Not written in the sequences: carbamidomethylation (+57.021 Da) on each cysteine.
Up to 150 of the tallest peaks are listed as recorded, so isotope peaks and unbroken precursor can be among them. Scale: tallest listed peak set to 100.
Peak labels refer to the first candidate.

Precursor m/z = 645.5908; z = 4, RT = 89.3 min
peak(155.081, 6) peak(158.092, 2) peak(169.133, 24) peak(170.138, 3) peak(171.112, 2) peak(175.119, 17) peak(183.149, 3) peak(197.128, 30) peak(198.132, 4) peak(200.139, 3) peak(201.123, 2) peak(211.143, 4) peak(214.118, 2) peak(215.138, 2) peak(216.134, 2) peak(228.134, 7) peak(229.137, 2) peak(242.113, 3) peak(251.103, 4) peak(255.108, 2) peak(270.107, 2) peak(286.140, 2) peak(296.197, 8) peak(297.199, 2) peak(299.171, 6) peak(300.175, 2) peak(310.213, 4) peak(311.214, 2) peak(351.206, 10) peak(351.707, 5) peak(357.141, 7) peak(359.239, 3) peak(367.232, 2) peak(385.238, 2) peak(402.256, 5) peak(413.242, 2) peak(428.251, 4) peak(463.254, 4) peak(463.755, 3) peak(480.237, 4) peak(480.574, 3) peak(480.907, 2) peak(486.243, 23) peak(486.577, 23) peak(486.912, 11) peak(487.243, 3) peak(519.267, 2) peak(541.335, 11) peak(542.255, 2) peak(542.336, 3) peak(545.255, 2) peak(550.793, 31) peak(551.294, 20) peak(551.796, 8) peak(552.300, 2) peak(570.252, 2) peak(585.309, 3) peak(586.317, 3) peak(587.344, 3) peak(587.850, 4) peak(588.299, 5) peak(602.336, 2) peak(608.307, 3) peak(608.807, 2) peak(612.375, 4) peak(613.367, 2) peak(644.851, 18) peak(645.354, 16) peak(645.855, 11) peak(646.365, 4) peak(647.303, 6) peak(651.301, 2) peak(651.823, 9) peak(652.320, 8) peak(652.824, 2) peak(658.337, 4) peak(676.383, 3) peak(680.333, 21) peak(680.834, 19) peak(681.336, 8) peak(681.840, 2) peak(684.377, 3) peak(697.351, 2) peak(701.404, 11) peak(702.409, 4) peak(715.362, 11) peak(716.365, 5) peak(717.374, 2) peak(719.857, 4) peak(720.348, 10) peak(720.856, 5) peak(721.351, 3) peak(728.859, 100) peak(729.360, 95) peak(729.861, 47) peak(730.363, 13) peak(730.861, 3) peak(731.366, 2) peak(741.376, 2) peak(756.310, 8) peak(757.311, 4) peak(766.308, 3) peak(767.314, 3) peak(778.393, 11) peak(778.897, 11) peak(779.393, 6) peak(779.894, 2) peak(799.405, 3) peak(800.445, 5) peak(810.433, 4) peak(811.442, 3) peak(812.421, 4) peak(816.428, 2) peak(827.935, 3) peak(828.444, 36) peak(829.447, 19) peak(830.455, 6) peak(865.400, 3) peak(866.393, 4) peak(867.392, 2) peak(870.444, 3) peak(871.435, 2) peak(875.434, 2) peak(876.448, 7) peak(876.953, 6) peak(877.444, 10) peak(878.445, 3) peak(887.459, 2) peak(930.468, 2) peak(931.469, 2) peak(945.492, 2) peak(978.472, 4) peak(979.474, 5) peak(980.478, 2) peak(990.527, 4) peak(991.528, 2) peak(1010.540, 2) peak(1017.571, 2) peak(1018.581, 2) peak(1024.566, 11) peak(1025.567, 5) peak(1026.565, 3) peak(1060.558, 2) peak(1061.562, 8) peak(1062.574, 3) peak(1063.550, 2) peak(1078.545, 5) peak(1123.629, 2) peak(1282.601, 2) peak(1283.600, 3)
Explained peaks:
- y1, 175.119
- y3, 402.256
- y5, 602.336
- y6, 701.404
- y6^2, 351.206
- y7, 816.428
- y8, 887.459
- y11^2, 550.793
- y12^2, 608.307
- y13^2, 651.823
- y14^2, 680.333
- y15^2, 728.859
- y15^3, 486.243
- y16^2, 778.393
- y16^3, 519.267
- y17^2, 827.935
- y18^2, 876.448
- b5, 545.255
- b6, 658.337
- b7, 715.362
- b8, 828.444
- b9^2, 463.254
- b10, 1024.566
- b11, 1123.629
- y1-17, 158.092
- y5-17, 585.309
- y6-17, 684.377
- y7-17, 799.405
- y8-17, 870.444
- y15-18^2, 719.857
- y15-17^2, 720.348
- b3-18, 270.107
- b7-18, 697.351
- b8-18, 810.433
- a8, 800.445
- int(PG), 155.081
- int(PV-28), 169.133
- int(LG), 171.112
- int(IP-28), 183.149
- int(PV), 197.128
- int(AK), 200.139
- int(IP), 211.143
- int(GGV), 214.118
- int(GVA), 228.134
- int(PGS), 242.113
- int(VAD), 286.140
- int(PVV), 296.197
- int(IPV), 310.213
- int(PGSD), 357.141
- int(GIPV), 367.232
- int(KELG), 428.251
- int(PV-28) 13C, 170.138
- int(PV) 13C, 198.132
- int(GVA) 13C, 229.137
- int(PVV) 13C, 297.199
- y6^2 13C, 351.707
- b9^2 13C, 463.755
- y15^3 13C, 486.577
- y15^3 13C2, 486.912
- y15^3 13C3, 487.243
- y11^2 13C, 551.294
- y11^2 13C2, 551.796
- y11^2 13C3, 552.300
- y12^2 13C, 608.807
- y13^2 13C, 652.320
- y13^2 13C2, 652.824
- y14^2 13C, 680.834
- y14^2 13C2, 681.336
- y14^2 13C3, 681.840
- y6 13C, 702.409
- b7 13C, 716.365
- b7 13C2, 717.374
- y15-17^2 13C, 720.856
- y15-17^2 13C2, 721.351
- y15^2 13C, 729.360
- y15^2 13C2, 729.861
- y15^2 13C3, 730.363
- y16^2 13C, 778.897
- y16^2 13C2, 779.393
- y16^2 13C3, 779.894
- b8-18 13C, 811.442
- b8 13C, 829.447
- b8 13C2, 830.455
- y18^2 13C, 876.953
- b10 13C, 1025.567
- b10 13C2, 1026.565
Suggested sequence: DTAKELGIPVVPGSDGGVADVAEARR
Chance of being right: 99%
Modified residues: none; Theoretical neutral mass: 2578.3351 Da; Precursor error: -0.4 ppm; Intensity explained: 78%; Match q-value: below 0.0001; Neutral mass: 2578.334 Da

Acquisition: Species listed for the study: Alteromonas macleodii and Ruegeria pomeroyi DSS-3. Sample details: strain: DSS-3; material: cells; medium: acetate. Digestion protease: trypsin. The instrument was Orbitrap Fusion.